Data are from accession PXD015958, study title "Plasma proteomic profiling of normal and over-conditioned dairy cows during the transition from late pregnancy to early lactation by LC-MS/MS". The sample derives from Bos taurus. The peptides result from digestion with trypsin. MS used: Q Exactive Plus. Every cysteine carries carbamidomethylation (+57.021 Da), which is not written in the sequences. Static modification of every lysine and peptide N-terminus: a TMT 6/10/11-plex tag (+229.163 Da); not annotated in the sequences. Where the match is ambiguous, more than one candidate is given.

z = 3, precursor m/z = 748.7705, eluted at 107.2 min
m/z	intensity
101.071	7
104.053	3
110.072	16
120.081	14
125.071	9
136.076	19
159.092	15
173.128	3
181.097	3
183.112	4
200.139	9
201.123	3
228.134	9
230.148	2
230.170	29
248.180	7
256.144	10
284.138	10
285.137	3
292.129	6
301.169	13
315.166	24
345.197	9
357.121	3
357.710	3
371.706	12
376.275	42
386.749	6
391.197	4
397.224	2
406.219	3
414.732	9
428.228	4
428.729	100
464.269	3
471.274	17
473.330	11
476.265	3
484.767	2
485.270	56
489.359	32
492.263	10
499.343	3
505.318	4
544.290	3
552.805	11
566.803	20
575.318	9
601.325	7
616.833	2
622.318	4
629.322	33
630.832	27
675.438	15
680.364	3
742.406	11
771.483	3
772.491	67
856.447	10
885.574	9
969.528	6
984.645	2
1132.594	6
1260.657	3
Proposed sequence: DFHINLYQVLPWLK
How sure: 99%
Cleavages seen: 13 of 13
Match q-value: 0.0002
Species: Bos taurus
What each peak is: 428.729: b5++, 772.491: y4, 485.270: b6++, 376.275: y1, 629.322: b3, 489.359: y2, 230.170: cleaved tag, 630.832: b8++, 315.166: b3++, 566.803: b7++, 136.076: immonium Y, 110.072: immonium H, 159.092: immonium W, 675.438: y3, 120.081: immonium F, 371.706: b4++, 742.406: b4, 856.447: b5, 492.263: b2, 256.144: PW-CO internal, 284.138: PW internal, 345.197: b1, 228.134: IN internal, 200.139: IN-CO internal, 885.574: y5, 101.071: immonium Q, 601.325: a3, 386.749: y4++, 1132.594: b7, 969.528: b6, 292.129: YQ internal, 622.318: b8-NH3++, 391.197: NLY internal, 476.265: b6-H2O++, 464.269: a2, 1260.657: b8, 285.137: FH internal, 680.364: b9++, 984.645: y6, 397.224: LPW internal